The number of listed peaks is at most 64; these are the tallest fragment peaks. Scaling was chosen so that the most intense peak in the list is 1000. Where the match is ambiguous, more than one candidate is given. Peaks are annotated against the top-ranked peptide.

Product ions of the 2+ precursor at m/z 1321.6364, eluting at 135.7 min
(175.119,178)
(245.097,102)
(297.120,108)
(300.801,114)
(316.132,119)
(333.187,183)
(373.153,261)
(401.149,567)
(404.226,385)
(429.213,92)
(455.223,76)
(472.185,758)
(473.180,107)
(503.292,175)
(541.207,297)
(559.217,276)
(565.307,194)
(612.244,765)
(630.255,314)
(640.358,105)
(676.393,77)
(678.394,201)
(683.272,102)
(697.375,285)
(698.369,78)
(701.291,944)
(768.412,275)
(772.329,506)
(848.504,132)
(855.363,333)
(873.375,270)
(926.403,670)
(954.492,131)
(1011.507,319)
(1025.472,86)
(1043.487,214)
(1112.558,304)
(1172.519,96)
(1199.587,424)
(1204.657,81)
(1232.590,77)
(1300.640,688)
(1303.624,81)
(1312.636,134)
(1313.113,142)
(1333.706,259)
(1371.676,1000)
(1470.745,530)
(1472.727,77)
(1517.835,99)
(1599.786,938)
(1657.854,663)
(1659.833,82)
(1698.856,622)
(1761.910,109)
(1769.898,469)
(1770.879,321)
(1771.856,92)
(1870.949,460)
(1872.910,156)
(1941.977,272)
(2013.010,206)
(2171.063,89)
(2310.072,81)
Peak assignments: y1 = 175.119; y3 = 333.187; a4 = 373.153; b4 = 401.149; y4 = 404.226; b5 = 472.185; y5 = 503.292; b6-18 = 541.207; b6 = 559.217; b7-18 = 612.244; b7 = 630.255; y6 = 640.358; y7 = 697.375; b8 = 701.291; y8 = 768.412; b9 = 772.329; b10-18 = 855.363; b10 = 873.375; b11-18 = 926.403; y9 = 954.492; y10 = 1011.507; b12-18 = 1025.472; b12 = 1043.487; y11 = 1112.558; b13 = 1172.519; y12 = 1199.587; y13 = 1300.640; parent-18^2+ = 1312.636; parent-17^2+ = 1313.113; y14 = 1371.676; y15 = 1470.745; y16 = 1599.786; y17 = 1698.856; y18 = 1769.898; y19 = 1870.949; y20 = 1941.977; y21 = 2013.010; y23 = 2171.063; b25 = 2310.072
Putative IDs: {"C(pyrocam)SGIASAAATAVEVATSTGWAGHVAGTR": "70%"}
Observed mass: 2641.258 Da

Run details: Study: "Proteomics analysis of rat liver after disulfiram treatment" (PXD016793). The origin of the sample is Rattus norvegicus. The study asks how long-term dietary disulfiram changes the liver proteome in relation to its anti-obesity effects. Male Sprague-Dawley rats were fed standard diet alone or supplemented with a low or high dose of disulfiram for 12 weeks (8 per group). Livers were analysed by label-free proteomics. Proteins were subjected to digestion with trypsin. Spectra were recorded on Q Exactive using HCD fragmentation.